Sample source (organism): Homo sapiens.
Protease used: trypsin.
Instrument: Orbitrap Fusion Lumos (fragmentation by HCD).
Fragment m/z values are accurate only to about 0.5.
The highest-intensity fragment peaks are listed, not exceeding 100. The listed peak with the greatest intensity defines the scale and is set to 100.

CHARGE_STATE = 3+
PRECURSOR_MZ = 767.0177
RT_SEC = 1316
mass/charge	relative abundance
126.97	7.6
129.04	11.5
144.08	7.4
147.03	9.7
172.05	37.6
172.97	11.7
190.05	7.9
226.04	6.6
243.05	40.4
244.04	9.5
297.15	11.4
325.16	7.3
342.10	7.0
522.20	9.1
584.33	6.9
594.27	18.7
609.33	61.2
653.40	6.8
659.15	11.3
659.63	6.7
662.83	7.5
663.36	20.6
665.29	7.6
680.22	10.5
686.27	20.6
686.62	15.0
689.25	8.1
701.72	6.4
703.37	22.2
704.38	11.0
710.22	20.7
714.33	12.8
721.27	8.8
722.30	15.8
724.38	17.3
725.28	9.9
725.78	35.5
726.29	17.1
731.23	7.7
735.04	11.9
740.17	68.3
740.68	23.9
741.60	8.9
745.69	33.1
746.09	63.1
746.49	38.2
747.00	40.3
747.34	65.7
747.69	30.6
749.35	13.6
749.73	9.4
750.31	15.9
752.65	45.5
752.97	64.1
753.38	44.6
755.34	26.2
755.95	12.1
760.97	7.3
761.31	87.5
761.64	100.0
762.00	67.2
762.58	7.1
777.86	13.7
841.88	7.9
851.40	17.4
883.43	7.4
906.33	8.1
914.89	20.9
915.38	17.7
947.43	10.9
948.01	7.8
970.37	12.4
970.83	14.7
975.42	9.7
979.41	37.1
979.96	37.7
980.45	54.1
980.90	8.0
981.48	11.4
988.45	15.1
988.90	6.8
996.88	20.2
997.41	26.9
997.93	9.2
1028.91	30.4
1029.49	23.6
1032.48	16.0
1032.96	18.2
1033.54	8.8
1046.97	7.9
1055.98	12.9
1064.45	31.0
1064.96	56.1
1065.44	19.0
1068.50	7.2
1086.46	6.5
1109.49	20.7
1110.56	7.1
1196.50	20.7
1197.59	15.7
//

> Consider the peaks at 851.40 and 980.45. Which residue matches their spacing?
That is a gap of 129.05, so it matches glutamate (E) (residue mass 129.04).

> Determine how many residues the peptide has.
Residues: 20.

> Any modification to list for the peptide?
Yes, it is modified: carbamylation on the N-terminus and oxidation on M5.

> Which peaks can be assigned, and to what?
129.04 is y1-18, 144.08 is a1, 147.03 is y1, 172.05 is b1, 226.04 is b2-17, 243.05 is b2, 325.16 is b3-17, 342.10 is b3, 594.27 is y6, 653.40 is y17^3+, 662.83 is y12^2+, 686.62 is y18^3+, 710.22 is y19^3+, 722.30 is y7, 746.09 is b6, 761.31 is precursor-18^3+, 841.88 is y15^2+, 851.40 is y8, 914.89 is y16^2+, 947.43 is a8, 975.42 is b8, 979.41 is y17^2+, 980.45 is y9, 1028.91 is y18^2+, 1064.96 is y19^2+, 1086.46 is b9-17, 1109.49 is y10, 1110.56 is y10 isotope, 1196.50 is y11, 1197.59 is y11 isotope

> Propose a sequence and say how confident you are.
{"[Carbamyl]-QAVEM[Oxidation]KNDKSEEEQSSSSVK": "90%"}

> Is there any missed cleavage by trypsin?
Missed after K6 and K9; count 2.

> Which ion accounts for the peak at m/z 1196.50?
The peak at m/z 1196.50 comes from y11, that is, the last 11 residues (SEEEQSSSSVK), charge 1+.

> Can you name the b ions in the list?
b1, b2, b3, b6 and b8.